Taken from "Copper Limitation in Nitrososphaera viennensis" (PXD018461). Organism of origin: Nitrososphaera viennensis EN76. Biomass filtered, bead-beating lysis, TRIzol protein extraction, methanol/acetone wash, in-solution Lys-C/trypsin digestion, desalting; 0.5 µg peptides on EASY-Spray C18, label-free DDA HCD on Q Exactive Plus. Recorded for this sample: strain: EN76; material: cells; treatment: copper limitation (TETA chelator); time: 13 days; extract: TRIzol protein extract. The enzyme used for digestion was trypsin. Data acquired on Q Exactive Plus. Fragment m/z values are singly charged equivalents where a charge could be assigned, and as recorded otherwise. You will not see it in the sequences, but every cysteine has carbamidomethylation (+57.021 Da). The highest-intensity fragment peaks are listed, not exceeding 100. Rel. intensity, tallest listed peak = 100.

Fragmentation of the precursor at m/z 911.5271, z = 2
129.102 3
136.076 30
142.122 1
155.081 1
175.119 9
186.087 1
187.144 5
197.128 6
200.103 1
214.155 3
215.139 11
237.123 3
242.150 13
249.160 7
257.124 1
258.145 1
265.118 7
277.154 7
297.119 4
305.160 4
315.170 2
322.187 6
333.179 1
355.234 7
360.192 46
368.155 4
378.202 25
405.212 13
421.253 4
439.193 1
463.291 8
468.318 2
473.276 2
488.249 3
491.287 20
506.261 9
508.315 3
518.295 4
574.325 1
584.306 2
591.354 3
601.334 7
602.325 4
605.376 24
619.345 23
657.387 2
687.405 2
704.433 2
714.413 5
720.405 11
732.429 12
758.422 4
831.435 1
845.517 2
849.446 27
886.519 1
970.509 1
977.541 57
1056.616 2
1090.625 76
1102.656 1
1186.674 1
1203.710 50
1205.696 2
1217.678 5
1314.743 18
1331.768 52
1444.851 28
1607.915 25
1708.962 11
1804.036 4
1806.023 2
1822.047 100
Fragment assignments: 136.076 imm Y; 175.119 y1; 187.144 a2; 197.128 b2-H2O; 214.155 int LQ-CO; 215.139 b2; 237.123 int TY-CO; 242.150 int LQ; 249.160 int YL-CO; 258.145 int KE; 265.118 int TY; 277.154 int YL; 305.160 y2-NH3; 322.187 y2; 355.234 int LQI; 360.192 b3-H2O; 378.202 b3; 405.212 int YLQ; 421.253 y3; 463.291 a4; 468.318 int LQII; 473.276 b4-H2O; 491.287 b4; 506.261 int TYLQ; 518.295 int YLQI; 591.354 a5; 601.334 b5-H2O; 605.376 y5; 619.345 b5; 657.387 y11-H2O^2; 704.433 a6; 714.413 b6-H2O; 720.405 y6; 732.429 b6; 831.435 y7-H2O; 845.517 b7; 849.446 y7; 977.541 y8; 1090.625 y9; 1102.656 b9; 1186.674 y10-NH3; 1203.710 y10; 1217.678 b10; 1314.743 y11-NH3; 1331.768 y11; 1444.851 y12; 1607.915 y13; 1708.962 y14; 1822.047 parent
Top hit: ITYLQIIKEDLAVFR, 99%
Molecular formula: C86H140N20O23 | Precursor error: -0.2 ppm | Intensity explained: 94% | Protein: Putative FAD/NAD(P)-binding oxidoreductase (NVIE_007970, A0A060HP89) | Species: Nitrososphaera viennensis | Measured neutral mass: 1821.040 Da | Stretches of unproven order: L11-A12